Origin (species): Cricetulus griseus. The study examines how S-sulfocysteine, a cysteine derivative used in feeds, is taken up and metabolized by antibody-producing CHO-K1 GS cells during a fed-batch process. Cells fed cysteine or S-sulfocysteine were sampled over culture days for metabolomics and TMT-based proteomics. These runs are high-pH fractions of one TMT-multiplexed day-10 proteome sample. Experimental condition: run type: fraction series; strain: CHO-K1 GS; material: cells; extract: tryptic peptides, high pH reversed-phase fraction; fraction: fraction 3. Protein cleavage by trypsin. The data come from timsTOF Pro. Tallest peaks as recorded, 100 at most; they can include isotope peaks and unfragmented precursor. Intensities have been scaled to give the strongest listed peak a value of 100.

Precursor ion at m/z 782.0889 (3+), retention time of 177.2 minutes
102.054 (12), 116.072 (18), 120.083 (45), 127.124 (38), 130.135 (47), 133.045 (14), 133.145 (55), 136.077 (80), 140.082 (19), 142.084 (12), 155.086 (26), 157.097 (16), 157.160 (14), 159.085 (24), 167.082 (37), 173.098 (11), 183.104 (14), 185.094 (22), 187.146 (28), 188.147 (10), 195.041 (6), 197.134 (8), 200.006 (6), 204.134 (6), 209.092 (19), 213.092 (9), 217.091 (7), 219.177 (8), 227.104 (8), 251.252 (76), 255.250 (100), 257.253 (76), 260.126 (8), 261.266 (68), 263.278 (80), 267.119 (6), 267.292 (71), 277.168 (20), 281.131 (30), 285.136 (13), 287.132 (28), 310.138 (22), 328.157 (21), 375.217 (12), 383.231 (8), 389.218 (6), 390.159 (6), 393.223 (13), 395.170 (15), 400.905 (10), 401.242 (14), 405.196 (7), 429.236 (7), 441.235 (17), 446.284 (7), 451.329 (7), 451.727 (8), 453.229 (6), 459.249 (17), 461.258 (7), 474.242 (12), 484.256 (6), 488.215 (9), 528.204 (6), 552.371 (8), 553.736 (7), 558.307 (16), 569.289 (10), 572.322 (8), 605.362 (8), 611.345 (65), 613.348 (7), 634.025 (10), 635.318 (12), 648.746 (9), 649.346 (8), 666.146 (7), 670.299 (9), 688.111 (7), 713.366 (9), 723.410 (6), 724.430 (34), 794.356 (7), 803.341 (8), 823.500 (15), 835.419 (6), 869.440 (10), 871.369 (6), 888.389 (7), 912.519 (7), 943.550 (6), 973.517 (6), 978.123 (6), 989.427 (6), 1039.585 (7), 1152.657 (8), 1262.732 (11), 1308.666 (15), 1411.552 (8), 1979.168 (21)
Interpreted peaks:
- y2 +C(cam)K(tmtpro), 611.345
- y3 +L, 724.430
- y4 +V, 823.500
- y6 +SE, 1039.585
- y7 +L, 1152.657
- b4, 459.249
- b5 +V, 558.307
- b2-H2O, 227.104
- b4-H2O, 441.235
- b9-H2O, 912.519
- a1, 116.072
- E immonium, 102.054
- F immonium, 120.083
- tag reporter, 127.124
- tag reporter, 130.135
- tag reporter, 133.145
Likeliest peptide: (ac)-TTTLVSATIFDLSEVLC(cam)K(tmtpro)
Probability: 90%
Theoretical neutral mass: 2343.2568 Da | Precursor mass error: -5.1 ppm | Intensity explained: 22% | Backbone bonds with an ion: 7 of 17 | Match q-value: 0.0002 | Precursor neutral mass: 2343.245 Da